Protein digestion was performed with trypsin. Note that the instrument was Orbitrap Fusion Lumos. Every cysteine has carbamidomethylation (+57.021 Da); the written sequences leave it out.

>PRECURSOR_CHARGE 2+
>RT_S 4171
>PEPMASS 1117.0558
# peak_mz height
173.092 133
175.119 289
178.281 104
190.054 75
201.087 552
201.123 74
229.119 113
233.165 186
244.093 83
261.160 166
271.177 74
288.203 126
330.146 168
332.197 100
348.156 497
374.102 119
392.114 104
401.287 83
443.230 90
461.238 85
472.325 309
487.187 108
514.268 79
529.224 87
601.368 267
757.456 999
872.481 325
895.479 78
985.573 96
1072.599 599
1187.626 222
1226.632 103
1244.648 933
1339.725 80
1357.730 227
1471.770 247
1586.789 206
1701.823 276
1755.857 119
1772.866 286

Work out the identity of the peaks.
175.119 = y1 +R, 288.203 = y2 +I, 401.287 = y3 +L, 472.325 = y4 +A, 601.368 = y5 +E, 757.456 = y7 +GV, 872.481 = y8 +D, 985.573 = y9 +L, 1072.599 = y10 +S, 1187.626 = y11 +D, 1244.648 = y12 +G, 1357.730 = y13 +L, 1471.770 = y14 +N, 1586.789 = y15 +D, 1701.823 = y16 +D, 1772.866 = y17 +A, 201.087 = b2 +EA, 348.156 = b3 +F, 461.238 = b4 +L, 271.177 = y2-NH3, 1226.632 = y12-H2O, 1339.725 = y13-H2O, 1755.857 = y17-NH3, 330.146 = b3-H2O, 443.230 = b4-H2O, 514.268 = b5-H2O, 173.092 = a2, 201.123 = internal SL, 229.119 = internal LD, 233.165 = internal FL-CO, 261.160 = internal FL, 332.197 = internal AFL

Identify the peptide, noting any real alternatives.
{"EAFLADDNLGDSLDGVEALIR": "99%"}

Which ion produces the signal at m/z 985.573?
Peak at m/z 985.573, assigned y9: the last 9 residues (LDGVEALIR), charge 1+.

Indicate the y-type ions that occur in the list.
y1, y2, y3, y4, y5, y7, y8, y9, y10, y11, y12, y13, y14, y15, y16 and y17.

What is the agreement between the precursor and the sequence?
We calculate m/z 1117.0528, so the error is +2.7 ppm.

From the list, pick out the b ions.
b2, b3 and b4.